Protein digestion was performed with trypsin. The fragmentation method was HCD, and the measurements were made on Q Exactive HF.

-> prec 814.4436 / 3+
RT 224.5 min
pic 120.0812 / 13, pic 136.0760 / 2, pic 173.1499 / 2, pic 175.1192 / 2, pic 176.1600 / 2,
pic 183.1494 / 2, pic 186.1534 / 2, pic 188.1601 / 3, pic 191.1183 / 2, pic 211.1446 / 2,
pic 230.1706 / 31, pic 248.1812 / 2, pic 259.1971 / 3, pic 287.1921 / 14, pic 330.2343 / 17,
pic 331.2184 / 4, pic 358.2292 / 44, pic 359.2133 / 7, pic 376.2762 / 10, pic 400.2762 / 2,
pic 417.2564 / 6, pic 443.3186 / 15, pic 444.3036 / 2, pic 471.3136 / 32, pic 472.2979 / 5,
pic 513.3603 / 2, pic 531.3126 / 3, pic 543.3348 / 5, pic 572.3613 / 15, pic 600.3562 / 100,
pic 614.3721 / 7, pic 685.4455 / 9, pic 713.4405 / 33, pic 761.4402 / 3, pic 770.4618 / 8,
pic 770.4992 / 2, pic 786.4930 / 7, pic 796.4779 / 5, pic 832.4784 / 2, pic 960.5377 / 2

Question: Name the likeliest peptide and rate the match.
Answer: [+229.1629]-ELAAFAQFASDLDEATRK[+229.1629]
Probability correct: 0.99

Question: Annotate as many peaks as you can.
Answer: 120.0812 [F immonium], 230.1706 [tag ion], 331.2184 [a1], 359.2133 [b1], 376.2762 [y1], 417.2564 [y5^2+], 444.3036 [a2], 472.2979 [b2], 531.3126 [y7^2+], 543.3348 [b3], 614.3721 [b4], 761.4402 [b5], 832.4784 [b6], 960.5377 [b7]

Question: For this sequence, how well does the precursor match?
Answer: The error is +3.5 ppm relative to the theoretical m/z of 814.4407.

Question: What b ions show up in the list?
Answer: b1, b2, b3, b4, b5, b6 and b7.